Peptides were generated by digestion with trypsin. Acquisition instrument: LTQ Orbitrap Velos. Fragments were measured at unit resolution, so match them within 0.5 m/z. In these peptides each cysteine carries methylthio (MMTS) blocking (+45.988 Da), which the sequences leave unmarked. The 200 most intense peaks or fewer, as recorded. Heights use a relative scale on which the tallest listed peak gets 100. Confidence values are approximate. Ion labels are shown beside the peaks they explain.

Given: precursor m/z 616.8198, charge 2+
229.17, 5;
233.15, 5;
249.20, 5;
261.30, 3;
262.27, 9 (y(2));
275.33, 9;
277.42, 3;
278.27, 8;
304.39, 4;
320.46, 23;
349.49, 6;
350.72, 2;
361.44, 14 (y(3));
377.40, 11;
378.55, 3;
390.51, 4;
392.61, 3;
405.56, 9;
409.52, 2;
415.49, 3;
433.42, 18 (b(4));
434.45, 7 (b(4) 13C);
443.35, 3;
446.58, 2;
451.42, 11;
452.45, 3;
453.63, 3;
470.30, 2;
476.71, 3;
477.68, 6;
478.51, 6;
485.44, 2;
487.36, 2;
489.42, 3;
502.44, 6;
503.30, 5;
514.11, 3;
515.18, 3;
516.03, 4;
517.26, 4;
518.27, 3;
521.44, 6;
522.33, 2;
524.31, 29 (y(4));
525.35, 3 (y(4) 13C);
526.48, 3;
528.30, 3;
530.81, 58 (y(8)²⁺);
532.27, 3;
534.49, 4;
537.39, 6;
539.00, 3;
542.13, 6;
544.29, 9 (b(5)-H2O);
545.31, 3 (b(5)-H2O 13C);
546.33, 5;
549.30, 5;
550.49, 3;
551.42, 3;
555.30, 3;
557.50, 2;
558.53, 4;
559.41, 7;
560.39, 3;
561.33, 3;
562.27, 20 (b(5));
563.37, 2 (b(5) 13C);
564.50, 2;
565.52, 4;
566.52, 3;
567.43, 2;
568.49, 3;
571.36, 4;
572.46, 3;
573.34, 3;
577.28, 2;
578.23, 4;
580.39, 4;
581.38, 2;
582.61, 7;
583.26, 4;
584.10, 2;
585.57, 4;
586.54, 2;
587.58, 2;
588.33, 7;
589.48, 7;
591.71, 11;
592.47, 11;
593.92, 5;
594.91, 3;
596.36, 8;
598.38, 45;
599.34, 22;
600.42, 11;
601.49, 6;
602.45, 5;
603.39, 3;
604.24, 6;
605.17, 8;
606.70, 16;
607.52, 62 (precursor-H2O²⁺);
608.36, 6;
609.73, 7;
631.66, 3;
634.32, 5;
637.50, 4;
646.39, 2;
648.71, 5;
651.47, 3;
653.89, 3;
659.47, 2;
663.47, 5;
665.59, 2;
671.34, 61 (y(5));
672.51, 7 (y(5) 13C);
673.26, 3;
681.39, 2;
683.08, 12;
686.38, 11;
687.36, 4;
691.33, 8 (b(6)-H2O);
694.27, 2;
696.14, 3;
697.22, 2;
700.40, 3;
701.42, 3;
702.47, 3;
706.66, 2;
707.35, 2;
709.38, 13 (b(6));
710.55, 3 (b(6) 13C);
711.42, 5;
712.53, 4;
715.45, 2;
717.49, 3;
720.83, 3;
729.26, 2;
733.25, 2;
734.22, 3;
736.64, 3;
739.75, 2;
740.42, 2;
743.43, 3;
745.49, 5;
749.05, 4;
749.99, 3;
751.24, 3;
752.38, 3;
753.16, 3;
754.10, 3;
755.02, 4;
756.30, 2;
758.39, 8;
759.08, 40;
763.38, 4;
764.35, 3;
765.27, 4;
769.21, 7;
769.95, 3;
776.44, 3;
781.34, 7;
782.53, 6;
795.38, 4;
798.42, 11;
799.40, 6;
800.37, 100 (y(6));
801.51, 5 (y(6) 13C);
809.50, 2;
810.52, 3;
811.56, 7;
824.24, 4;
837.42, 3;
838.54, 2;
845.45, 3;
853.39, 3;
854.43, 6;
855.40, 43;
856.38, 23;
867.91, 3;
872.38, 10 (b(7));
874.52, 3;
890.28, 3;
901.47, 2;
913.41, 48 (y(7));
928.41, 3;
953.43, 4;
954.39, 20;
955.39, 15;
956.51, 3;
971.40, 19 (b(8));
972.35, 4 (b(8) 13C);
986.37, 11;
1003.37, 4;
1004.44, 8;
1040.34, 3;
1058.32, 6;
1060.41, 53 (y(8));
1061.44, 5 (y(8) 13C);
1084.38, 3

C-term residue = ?
Arginine, R.

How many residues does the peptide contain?
Length: 10 residues.

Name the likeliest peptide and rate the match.
TAFIEFYVSR, near certain, 99%

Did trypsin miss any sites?
Count: 0.